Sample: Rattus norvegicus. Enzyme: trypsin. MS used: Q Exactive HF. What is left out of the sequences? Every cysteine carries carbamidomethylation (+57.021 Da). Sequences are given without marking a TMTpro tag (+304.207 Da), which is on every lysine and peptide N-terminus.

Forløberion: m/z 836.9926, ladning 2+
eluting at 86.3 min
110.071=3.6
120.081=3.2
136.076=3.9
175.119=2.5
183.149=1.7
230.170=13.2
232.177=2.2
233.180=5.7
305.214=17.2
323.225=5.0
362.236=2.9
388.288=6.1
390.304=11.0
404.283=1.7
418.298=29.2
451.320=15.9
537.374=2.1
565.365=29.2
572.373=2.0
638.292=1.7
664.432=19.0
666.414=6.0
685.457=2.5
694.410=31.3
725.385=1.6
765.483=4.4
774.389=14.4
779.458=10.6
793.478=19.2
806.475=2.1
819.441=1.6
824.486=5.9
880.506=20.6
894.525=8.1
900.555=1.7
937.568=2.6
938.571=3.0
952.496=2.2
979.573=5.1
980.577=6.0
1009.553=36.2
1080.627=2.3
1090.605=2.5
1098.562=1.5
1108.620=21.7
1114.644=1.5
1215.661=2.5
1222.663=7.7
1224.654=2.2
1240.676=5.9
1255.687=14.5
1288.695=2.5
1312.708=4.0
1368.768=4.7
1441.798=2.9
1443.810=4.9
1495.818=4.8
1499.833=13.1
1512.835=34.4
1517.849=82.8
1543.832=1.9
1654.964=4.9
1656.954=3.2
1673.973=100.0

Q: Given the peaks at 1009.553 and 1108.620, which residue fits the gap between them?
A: It works out to 99.067, which fits valine (V) (residue mass 99.068).

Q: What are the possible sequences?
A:
- LFEVTDVNK (prob. 0.99)

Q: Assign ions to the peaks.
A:
451.320: y(1)
664.432: y(3)
779.458: y(4)
880.506: y(5)
979.573: y(6)
1255.687: y(8)
418.298: b(1)
565.365: b(2)
694.410: b(3)
793.478: b(4)
894.525: b(5)
1009.553: b(6)
1108.620: b(7)
1222.663: b(8)
1090.605: b(7)-H2O
390.304: a(1)
537.374: a(2)
666.414: a(3)
765.483: a(4)
1080.627: a(7)
120.081: F immonium
305.214: cleaved tag
980.577: y(6)+i

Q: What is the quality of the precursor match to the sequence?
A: Calculated m/z: 836.9919; error: +0.8 ppm.